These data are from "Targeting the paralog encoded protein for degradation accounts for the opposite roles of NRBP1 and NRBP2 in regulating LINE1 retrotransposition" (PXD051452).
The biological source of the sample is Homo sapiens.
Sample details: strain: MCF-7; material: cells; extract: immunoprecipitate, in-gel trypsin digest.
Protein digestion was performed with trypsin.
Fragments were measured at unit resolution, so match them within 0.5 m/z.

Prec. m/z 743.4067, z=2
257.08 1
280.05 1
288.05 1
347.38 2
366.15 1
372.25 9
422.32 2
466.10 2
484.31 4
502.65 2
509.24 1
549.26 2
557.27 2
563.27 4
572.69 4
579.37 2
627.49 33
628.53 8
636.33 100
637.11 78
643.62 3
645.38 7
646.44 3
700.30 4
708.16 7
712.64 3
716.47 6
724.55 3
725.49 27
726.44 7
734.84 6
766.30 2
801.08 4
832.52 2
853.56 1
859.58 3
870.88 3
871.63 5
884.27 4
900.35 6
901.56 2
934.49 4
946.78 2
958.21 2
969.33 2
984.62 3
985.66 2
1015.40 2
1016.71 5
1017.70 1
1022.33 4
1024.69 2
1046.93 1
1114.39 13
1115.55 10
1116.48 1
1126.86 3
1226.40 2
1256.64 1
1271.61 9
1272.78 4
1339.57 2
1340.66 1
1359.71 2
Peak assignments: 372.25: y3 +PQK; 627.49: y5 +RV; 871.63: y7 +ED; 984.62: y8 +L; 1271.61: y10 +PW(+3.99); 636.33: y10++; 859.58: b7; 1114.39: b9 +RV; 724.55: y6-H2O; 725.49: y6-NH3; 484.31: b4-H2O; 716.47: a6; 628.53: y5 isotope; 985.66: y8 isotope; 1115.55: b9 isotope; 1272.78: y10 isotope
Candidate sequences:
#1 TIPW(+3.99)LEDRVPQK [0.90]
Chemical formula: C67H108N18O20; Monoisotopic mass: 1484.7987 Da; Mass error: +0.1 ppm; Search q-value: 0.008; From protein: Alpha-actinin-4 (ACTN4, O43707); Position in protein: 312-323; Order taken from the database: T1-I2, P3-W4, E6-D7, R8-V9, P10-K12